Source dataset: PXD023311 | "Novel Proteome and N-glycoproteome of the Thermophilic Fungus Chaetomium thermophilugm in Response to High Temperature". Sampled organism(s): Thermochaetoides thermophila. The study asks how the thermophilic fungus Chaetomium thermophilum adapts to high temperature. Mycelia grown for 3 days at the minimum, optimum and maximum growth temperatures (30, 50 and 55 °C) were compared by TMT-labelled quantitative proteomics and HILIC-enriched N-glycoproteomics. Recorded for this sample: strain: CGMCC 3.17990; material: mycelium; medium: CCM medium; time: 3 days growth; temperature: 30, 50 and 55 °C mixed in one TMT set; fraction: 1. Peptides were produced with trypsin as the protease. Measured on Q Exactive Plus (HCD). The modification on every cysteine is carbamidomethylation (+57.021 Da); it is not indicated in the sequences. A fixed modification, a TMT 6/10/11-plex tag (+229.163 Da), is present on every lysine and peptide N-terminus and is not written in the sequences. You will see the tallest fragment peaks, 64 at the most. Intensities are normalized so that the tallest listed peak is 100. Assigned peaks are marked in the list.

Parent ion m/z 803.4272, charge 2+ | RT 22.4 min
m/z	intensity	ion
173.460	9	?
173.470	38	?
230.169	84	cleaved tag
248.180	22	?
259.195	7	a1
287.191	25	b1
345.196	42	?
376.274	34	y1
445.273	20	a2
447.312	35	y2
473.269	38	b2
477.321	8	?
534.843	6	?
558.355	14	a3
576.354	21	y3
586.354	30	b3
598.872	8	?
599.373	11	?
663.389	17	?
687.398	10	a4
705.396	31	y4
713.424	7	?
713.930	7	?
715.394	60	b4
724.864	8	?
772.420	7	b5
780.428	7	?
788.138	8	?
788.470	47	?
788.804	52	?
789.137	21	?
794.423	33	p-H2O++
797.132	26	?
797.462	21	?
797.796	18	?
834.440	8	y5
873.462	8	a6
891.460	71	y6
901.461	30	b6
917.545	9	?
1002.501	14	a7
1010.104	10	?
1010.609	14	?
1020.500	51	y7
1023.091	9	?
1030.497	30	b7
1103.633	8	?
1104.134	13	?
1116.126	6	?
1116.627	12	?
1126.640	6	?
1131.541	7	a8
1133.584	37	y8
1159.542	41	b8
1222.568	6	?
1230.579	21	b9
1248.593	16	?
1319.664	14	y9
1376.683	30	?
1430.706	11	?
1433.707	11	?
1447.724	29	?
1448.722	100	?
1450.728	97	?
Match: GWLEGEEEAK (near certain)
Mods: only the fixed ones
Molecular formula: C66[13C]8H114N14[15N]2O23
Mass error: -3.3 ppm
Backbone bonds with an ion: 9 of 9
Protein match: Lipocalin-like domain-containing protein (CTHT_0053430, G0SDY3)
Residues: 147-156
Taxon: Chaetomium thermophilum
Order not shown by the fragments: none